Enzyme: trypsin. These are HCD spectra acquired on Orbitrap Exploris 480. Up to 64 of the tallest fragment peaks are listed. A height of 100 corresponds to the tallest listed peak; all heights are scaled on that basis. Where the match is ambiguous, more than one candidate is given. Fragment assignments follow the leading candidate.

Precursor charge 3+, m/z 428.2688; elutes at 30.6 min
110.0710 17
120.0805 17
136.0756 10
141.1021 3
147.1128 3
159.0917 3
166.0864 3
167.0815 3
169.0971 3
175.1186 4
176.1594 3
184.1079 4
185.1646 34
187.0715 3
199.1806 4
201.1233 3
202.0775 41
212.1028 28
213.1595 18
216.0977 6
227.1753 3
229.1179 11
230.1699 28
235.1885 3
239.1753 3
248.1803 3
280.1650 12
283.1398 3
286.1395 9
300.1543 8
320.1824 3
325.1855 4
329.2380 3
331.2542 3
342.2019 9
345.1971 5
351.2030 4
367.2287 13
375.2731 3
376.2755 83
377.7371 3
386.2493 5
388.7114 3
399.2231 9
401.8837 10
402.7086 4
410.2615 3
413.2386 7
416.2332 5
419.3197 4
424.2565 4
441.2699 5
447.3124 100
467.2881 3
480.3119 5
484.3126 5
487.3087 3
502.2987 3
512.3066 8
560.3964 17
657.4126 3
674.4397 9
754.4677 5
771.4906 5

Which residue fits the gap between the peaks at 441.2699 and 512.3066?
A gap of 71.0367 fits alanine (A), residue mass 71.0371.

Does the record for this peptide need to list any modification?
Yes. Mods: a TMT 6/10/11-plex tag on K10.

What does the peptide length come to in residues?
10 residues in total.

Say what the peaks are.
376.28  y1 +K[TMT6plex]
447.31  y2 +A
560.40  y3 +I
674.44  y4 +N
771.49  y5 +P
386.25  y5^2+
213.16  b2 +VL
441.27  b4 +LD
512.31  b5 +A
657.41  y4-17
754.47  y5-17
377.74  y5-17^2+
185.16  a2
484.31  a5
141.10  AP-28 internal
169.10  AP internal
184.11  PN-28 internal
187.07  DA internal
199.18  LL-28 internal
201.12  LD-28 internal
212.10  PN internal
227.18  LL internal
229.12  LD internal
283.14  APN internal
300.15  LDA internal
325.19  PNI internal
342.20  LLD internal
413.24  LLDA internal
230.17  tag ion

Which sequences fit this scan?
VLLDAPNIAK[TMT6plex], 99%

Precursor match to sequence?
By calculation the m/z is 428.2693, which means an error of -1.1 ppm.

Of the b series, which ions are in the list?
b2, b4 and b5.

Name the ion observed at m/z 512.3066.
The annotation at m/z 512.3066 is b5, which stands for the first 5 residues (VLLDA), charge 1+.